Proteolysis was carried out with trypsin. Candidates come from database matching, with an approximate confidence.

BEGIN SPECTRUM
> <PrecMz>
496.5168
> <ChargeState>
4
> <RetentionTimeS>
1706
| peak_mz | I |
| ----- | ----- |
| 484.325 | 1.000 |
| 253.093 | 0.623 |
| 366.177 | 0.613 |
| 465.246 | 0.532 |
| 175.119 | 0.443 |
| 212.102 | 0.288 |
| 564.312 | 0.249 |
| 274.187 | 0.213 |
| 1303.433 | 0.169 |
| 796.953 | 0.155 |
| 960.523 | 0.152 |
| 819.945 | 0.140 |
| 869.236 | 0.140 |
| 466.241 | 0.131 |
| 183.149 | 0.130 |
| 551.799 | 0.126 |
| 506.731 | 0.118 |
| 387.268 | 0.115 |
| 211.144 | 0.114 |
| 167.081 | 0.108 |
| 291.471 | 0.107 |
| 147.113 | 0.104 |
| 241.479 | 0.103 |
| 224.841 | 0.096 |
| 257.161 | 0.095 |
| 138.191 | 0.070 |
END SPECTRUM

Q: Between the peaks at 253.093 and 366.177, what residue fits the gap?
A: The distance between the peaks is 113.084, which fits the residue mass of leucine or isoleucine (L/I), 113.084.

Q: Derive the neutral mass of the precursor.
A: 1982.038 Da, found by subtracting 1.00728 from the m/z and multiplying the difference by 4.

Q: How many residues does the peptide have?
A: 17 residues in total.

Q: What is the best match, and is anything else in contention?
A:
* DHLVVFTPNFSQNPLVR | 0.99

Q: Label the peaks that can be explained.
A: 175.12 y1 | 183.15 int PL-CO | 211.14 int PL | 212.10 int PN | 253.09 b2 | 257.16 y2-NH3 | 274.19 y2 | 366.18 b3 | 387.27 y3 | 465.25 b4 | 466.24 b4 13C | 484.33 y4 | 564.31 b5 | 960.52 y8

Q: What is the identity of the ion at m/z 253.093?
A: The ion at m/z 253.093 is b2, corresponding to the first 2 residues (DH), charge 1+.

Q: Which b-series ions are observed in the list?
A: b2, b3, b4 and b5.

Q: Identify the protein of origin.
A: GTP cyclohydrolase-2 (ribA, O08315, Helicobacter pylori), residues 34 to 50.